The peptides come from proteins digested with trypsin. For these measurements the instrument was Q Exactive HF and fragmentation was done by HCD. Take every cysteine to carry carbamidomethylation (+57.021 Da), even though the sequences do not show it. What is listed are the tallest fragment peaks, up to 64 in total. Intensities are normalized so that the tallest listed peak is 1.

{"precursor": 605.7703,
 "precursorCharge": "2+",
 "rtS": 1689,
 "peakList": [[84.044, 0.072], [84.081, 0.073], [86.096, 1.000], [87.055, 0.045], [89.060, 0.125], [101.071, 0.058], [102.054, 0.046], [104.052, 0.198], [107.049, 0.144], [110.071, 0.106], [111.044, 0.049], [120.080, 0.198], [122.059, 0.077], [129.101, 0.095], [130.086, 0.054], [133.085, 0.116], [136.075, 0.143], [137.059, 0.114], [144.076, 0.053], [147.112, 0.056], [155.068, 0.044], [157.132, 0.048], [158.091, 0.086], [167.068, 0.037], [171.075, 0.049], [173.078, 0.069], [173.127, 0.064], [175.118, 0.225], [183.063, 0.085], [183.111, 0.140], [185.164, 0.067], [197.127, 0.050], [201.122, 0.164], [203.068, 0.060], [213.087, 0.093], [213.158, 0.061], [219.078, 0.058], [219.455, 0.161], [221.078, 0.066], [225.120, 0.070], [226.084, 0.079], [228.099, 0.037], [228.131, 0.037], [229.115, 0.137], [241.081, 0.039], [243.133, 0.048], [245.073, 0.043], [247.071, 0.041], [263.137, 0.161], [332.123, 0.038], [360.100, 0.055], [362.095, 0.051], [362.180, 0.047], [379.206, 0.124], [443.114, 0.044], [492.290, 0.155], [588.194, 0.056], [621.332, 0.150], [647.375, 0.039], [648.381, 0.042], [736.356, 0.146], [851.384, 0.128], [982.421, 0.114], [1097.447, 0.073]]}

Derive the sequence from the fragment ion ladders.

Precursor record: m/z 605.7703 | charge 2+ | neutral mass 1209.526 Da.

y ions in order from the C-terminus, measured from water plus a proton (19.018):
y1 175.118: +156.100 = R
y3 379.206: +204.088 = a gap that could be F + G
y4 492.290: +113.084 = L/I
y5 621.332: +129.042 = E
y6 736.356: +115.024 = D
y7 851.384: +115.028 = D
y8 982.421: +131.037 = M
y9 1097.447: +115.026 = D
Last y ion to MH+: 113.09 = L/I

Reading, N- to C-terminus: LDMDDEL<204.088>R (unresolved stretches are given as masses). L is written for L/I.

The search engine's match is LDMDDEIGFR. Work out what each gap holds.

204.088: GF, 204.090 by calculation
Calculated mass 1209.534 Da; observed 1209.526 Da.

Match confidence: 99%
Interpreted peaks: imm E-18 at 84.04, imm L/I at 86.10, imm E at 102.05, imm M at 104.05, imm F at 120.08, y1-17 at 158.09, y1 at 175.12, a2 at 201.12, internal-DM-28 at 219.08, internal-EI-18 at 225.12, b2 at 229.12, internal-EI at 243.13, internal-DE at 245.07, internal-DM at 247.07, internal-DDE at 360.10, internal-DMD at 362.10, y3-17 at 362.18, y3 at 379.21, y4 at 492.29, y5 at 621.33, y6 at 736.36, y7 at 851.38, y8 at 982.42, y9 at 1097.45